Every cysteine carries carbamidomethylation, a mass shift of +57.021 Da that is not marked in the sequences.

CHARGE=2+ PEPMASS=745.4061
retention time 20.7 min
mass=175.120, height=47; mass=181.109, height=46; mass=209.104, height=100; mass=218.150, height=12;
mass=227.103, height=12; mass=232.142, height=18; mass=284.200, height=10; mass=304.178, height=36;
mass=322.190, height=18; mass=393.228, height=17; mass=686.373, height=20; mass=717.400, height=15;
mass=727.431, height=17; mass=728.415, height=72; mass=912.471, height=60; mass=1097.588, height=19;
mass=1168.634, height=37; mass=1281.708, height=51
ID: HAIAGKPEPEELAK
Confidence in the match: probable
Modifications: none; Bond coverage: 6 of 13; Protein match: TPR domain protein (BruAb1_0425, Q57EW3); Protein positions: 552-565; Peptide ends: one end was not made by the enzyme
Ions assigned:
mass=175.120, height=47 n/a; mass=181.109, height=46 a2; mass=209.104, height=100 b2; mass=218.150, height=12 y2;
mass=227.103, height=12 internal PE; mass=232.142, height=18 n/a; mass=284.200, height=10 n/a; mass=304.178, height=36 b3-H2O;
mass=322.190, height=18 b3; mass=393.228, height=17 b4; mass=686.373, height=20 y6; mass=717.400, height=15 n/a;
mass=727.431, height=17 n/a; mass=728.415, height=72 n/a; mass=912.471, height=60 y8; mass=1097.588, height=19 y10;
mass=1168.634, height=37 y11; mass=1281.708, height=51 y12

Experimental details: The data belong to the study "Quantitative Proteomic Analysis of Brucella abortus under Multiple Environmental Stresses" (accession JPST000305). Sampled organism(s): Brucella abortus. Sample conditions: strain: 104-M; material: cells. Proteins were proteolysed with trypsin. Spectra from Q Exactive.